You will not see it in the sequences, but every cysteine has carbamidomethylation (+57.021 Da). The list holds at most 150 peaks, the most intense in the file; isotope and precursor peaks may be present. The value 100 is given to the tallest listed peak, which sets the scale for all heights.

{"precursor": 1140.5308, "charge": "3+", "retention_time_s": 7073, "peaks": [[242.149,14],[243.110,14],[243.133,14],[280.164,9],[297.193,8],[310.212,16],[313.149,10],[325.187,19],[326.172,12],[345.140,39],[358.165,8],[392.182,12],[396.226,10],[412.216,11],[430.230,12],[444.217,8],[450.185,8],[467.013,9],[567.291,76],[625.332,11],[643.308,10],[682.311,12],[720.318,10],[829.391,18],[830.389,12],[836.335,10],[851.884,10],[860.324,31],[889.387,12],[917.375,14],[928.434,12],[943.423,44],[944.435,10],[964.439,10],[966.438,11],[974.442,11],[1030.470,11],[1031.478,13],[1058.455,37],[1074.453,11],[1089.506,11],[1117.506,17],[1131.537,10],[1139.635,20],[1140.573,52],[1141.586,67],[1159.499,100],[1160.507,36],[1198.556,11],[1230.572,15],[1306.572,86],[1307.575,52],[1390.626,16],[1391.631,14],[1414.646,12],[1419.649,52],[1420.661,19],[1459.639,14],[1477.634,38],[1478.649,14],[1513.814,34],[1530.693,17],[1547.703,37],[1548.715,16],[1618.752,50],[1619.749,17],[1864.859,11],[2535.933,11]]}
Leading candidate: YDLLDCHISICSPQVAQLFTDNFDYQTR [99%]
PTMs: only the fixed ones
Molecular formula: C150H223N39O49S2
Precursor error: +3.1 ppm
Explained intensity: 67%
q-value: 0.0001
Protein match: Translation initiation factor eIF2B subunit epsilon (EIF2B5, Q13144)
Residues: 242-269
Interpreted peaks: 567.291: y4; 682.311: y5 +D; 829.391: y6 +F; 943.423: y7 +N; 1058.455: y8 +D; 1159.499: y9 +T; 1306.572: y10 +F; 1419.649: y11 +L; 1547.703: y12 +Q; 1618.752: y13 +A; 392.182: b3 +YDL; 917.375: b7; 1030.470: b8 +I; 1117.506: b9 +S; 1230.572: b10 +I; 1390.626: b11 +C; 1477.634: b12 +S; 851.884: b14(2+) +PQ; 1530.693: y12-NH3; 450.185: b7-H2O(2+); 1459.639: b12-H2O; 928.434: b16-NH3(2+); 889.387: a7; 1089.506: a9; 242.149: internal QL; 313.149: internal SPQ; 325.187: internal PQV; 396.226: internal PQVA; 412.216: internal SPQV; 830.389: y6 isotope; 944.435: y7 isotope; 1031.478: b8 isotope; 1160.507: y9 isotope; 1307.575: y10 isotope; 1391.631: b11 isotope; 1420.661: y11 isotope; 1478.649: b12 isotope; 1548.715: y12 isotope; 1619.749: y13 isotope

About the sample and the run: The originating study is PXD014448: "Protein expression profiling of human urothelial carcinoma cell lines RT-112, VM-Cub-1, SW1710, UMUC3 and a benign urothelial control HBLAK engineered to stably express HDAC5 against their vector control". organism=Homo sapiens. The sample: strain: RT-112; material: cultured cells; genotype: empty vector control; health: urothelial carcinoma; medium: DMEM GlutaMAX with 10% fetal calf serum. Proteins were digested with trypsin. The measurements used Q Exactive as the mass spectrometer and HCD for fragmentation.